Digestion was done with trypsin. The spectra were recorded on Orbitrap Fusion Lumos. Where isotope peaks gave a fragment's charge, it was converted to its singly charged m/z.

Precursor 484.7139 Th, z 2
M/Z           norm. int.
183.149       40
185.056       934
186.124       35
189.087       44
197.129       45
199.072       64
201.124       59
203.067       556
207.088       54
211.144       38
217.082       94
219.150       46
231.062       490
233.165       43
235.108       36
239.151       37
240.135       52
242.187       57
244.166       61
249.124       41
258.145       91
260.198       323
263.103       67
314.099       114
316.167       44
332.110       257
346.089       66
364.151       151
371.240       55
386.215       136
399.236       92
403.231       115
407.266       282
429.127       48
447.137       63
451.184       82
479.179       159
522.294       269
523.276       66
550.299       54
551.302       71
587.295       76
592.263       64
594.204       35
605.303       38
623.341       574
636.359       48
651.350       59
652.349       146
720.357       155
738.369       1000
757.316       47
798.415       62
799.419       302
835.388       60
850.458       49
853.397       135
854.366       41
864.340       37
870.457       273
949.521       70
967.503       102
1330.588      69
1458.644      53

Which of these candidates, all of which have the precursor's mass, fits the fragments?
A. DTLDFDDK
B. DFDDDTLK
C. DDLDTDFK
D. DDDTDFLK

Select D (DDDTDFLK).

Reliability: confident
Identified fragments: 260.20 = y2; 407.27 = y3; 522.29 = y4; 623.34 = y5; 738.37 = y6; 853.40 = y7; 231.06 = b2; 346.09 = b3; 447.14 = b4; 242.19 = y2-H2O; 720.36 = y6-H2O; 835.39 = y7-H2O; 429.13 = b4-H2O; 203.07 = a2; 189.09 = internal DT-CO; 199.07 = internal DT-H2O; 217.08 = internal DT; 235.11 = internal DF-CO; 263.10 = internal DF; 314.10 = internal DDT-H2O; 332.11 = internal DDT; 364.15 = internal TDF; 479.18 = internal DTDF